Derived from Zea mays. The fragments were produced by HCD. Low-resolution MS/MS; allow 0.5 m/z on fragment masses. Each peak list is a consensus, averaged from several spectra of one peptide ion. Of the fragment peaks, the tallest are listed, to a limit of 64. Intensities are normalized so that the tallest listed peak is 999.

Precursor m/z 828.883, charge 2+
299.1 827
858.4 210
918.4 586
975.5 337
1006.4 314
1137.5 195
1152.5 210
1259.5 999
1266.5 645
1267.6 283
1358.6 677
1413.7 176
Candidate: ENFGGFSHVMFATGR (confidence 90%)
Mods: none
Explained intensity: 45%
Ions assigned: 918.4 -> y8, 1152.5 -> y10, 1266.5 -> y12, 1413.7 -> y13, 975.5 -> b9, 858.4 -> b8-18, 1267.6 -> y12 isotope